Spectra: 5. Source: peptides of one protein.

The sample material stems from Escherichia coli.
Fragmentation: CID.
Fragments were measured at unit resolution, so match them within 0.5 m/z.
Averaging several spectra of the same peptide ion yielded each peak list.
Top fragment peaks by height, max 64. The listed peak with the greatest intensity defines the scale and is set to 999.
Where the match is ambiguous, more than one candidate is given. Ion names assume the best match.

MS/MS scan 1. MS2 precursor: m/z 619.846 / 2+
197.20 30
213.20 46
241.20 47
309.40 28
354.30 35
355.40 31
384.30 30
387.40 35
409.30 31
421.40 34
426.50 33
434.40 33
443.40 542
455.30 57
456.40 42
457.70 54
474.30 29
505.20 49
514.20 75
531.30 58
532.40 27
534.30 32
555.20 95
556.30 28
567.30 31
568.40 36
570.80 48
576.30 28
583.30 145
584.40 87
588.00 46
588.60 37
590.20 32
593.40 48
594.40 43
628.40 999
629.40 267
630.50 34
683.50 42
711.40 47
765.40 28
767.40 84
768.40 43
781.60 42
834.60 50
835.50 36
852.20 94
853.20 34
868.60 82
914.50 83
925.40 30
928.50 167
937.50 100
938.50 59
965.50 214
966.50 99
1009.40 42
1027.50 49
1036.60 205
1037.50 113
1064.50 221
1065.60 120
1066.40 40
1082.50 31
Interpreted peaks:
  197.20 a2
  354.30 b3
  387.40 y3
  443.40 y8++
  455.30 b4
  474.30 y4
  514.20 y5-NH3
  531.30 y5
  532.40 y5 iso1
  583.30 a5
  628.40 y6
  629.40 y6 iso1
  765.40 b7
  767.40 y7-NH3
  768.40 y7-NH3 iso1
  937.50 a9
  965.50 b9
  966.50 b9 iso1
  1036.60 a10
  1064.50 b10
  1065.60 b10 iso1
Assignment: E[Glu->pyro-Glu]IETRPGSIVR (confidence 99%)

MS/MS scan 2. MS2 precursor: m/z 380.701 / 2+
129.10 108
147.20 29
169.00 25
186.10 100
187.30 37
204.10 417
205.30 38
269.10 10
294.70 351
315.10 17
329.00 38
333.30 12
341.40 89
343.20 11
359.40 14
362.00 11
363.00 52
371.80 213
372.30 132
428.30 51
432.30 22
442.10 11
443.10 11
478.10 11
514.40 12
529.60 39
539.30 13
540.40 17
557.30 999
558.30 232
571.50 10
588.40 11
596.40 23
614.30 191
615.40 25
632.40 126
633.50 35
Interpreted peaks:
  129.10 y1-H2O
  147.20 y1
  186.10 y2-H2O
  204.10 y2
  294.70 y5++
  371.80 prec-H2O++
  428.30 b4
  432.30 y4
  557.30 b5
  558.30 b5 iso1
  596.40 b6-H2O
  614.30 b6
  615.40 b6 iso1
Assignment: GDRVEGK (confidence 99%)

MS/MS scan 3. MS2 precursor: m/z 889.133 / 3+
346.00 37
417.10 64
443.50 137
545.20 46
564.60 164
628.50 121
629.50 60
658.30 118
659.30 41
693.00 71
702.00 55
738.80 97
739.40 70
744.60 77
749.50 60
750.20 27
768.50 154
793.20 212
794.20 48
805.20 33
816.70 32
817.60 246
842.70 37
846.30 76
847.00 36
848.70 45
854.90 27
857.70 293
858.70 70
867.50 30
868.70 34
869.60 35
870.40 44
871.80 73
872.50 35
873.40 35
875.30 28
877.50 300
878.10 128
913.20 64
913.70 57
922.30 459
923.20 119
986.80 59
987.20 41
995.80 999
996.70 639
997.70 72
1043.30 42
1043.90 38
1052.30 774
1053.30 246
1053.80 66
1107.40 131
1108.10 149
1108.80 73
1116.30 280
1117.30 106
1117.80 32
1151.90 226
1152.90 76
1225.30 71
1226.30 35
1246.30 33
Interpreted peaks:
  417.10 b4-H2O
  443.50 y8++
  545.20 b5-H2O
  564.60 y10++
  628.50 y6
  629.50 y6 iso1
  658.30 b6-H2O or y17-H2O+++
  693.00 y12++
  749.50 y13++
  768.50 y20+++
  793.20 y14++
  817.60 b14-H2O++ or y21+++
  857.70 y15++
  867.50 y8-H2O
  922.30 y16++
  995.80 y17++
  1052.30 y18++
  1107.40 y19-H2O++ or y19-NH3++
  1116.30 y19++
  1151.90 y20++
  1225.30 y21++
  1246.30 b22++
Assignment: ESFAQLFEESLKEIETRPGSIVR (confidence 99%)

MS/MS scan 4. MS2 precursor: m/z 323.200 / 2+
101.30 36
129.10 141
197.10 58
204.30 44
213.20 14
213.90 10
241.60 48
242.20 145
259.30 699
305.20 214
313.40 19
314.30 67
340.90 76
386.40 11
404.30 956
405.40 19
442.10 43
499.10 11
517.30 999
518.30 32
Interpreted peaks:
  129.10 b2
  204.30 y2
  242.20 b3
  259.30 y5++
  305.20 y3
  314.30 prec-H2O++
  404.30 y4
  405.40 y4 iso1
  442.10 b5
  517.30 y5
  518.30 y5 iso1
Assignment: GAIVTGK (confidence 99%)

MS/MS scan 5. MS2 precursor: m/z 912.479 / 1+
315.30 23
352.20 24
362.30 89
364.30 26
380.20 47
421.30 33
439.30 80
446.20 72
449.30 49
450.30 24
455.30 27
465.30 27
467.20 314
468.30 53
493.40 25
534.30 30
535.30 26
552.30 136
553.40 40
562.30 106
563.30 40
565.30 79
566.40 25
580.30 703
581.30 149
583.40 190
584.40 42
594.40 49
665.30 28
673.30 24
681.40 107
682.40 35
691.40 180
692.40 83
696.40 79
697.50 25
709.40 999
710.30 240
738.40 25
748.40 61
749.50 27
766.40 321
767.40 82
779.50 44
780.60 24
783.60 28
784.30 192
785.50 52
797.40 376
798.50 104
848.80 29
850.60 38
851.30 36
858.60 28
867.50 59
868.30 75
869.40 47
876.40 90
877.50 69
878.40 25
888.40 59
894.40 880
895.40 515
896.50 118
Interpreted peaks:
  439.30 a4
  467.20 b4
  468.30 b4 iso1
  552.30 a5
  562.30 b5-H2O
  563.30 b5-H2O iso1
  580.30 b5
  581.30 b5 iso1
  583.40 y5
  584.40 y5 iso1
  681.40 a6
  691.40 b6-H2O
  692.40 b6-H2O iso1
  709.40 b6
  710.30 b6 iso1
  766.40 b7
  767.40 b7 iso1
  797.40 y7
  798.50 y7 iso1
  894.40 prec-H2O
Assignment: DTLHLEGK (confidence 99%)

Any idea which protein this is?
Small ribosomal subunit protein bS1 (rpsA, P0AG67).

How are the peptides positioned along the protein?
ESFAQLFEESLKEIETRPGSIVR (3-25), EIETRPGSIVR (15-25), DTLHLEGK (143-150), GDRVEGK (364-370), GAIVTGK (451-457).

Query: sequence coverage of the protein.
The protein has 557 residues and they cover 45 of them (8%).